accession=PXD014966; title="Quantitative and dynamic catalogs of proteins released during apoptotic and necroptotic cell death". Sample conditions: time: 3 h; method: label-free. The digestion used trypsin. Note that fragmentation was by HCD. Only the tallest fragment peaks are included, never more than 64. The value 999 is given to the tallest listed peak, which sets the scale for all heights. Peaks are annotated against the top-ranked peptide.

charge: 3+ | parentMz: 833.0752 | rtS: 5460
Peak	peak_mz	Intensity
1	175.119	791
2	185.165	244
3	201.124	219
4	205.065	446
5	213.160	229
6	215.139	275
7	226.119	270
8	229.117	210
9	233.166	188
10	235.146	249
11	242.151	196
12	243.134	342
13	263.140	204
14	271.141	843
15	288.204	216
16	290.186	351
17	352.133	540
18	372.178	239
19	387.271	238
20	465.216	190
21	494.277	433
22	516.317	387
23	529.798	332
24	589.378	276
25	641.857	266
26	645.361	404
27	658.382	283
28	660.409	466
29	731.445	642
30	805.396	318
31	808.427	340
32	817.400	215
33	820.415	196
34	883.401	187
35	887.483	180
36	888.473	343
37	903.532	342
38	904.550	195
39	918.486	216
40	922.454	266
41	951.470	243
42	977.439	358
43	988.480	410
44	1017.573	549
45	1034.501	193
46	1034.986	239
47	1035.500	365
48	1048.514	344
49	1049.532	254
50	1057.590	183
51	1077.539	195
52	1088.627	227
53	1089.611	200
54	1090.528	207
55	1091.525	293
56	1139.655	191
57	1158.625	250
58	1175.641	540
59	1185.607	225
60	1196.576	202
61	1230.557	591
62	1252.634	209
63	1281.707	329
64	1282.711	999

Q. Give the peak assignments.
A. y1 = 175.12, b2 = 205.07, y2 = 288.20, b3 = 352.13, y3 = 387.27, b4 = 465.22, y5 = 589.38, y6 = 660.41, y7 = 731.45, y9 = 903.53, y10 = 1017.57, y11 = 1088.63, y12-NH3 = 1158.63, y12 = 1175.64

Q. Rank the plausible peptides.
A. {"GM(ox)FLSQEDVEAVSANATAATTVLR": "90%"}